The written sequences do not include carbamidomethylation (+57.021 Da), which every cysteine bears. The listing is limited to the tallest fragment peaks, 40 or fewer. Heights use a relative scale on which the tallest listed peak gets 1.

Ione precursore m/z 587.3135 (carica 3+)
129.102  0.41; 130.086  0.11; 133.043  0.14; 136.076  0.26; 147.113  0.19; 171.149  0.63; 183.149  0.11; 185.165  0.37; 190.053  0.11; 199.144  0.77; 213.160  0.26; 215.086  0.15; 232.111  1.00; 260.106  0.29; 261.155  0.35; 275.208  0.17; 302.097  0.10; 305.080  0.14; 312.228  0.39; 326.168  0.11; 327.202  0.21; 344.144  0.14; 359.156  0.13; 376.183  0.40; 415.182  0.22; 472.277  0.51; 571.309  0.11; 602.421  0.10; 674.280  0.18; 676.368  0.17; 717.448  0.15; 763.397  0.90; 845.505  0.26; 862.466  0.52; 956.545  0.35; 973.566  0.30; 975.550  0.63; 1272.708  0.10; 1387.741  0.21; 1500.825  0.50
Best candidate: CVIDDAIQQDLTIKK
Certainty: 99%
Mods: only the fixed ones
Molecular formula: C75H130N20O26S
Explained intensity: 41%
Backbone bonds with an ion: 10 of 14
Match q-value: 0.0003
Precursor neutral mass: 1758.919 Da
Order not fixed by the main ion series: C1-V2, D5-A6, L11-I13
Marked peaks: 129.102 -> y1-18, 130.086 -> y1-17, 133.043 -> a1, 147.113 -> y1, 232.111 -> a2, 260.106 -> b2, 275.208 -> y2, 302.097 -> internal DDA, 344.144 -> internal IDD, 415.182 -> internal IDDA, 602.421 -> y5, 674.280 -> b6, 717.448 -> y6, 845.505 -> y7, 956.545 -> y8-17, 973.566 -> y8, 1272.708 -> y11, 1387.741 -> y12, 1500.825 -> y13

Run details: The sample was sourced from Nematostella vectensis. Cleaved with trypsin. Instrument used: Q Exactive. Note that fragments of known charge are reported as if singly charged.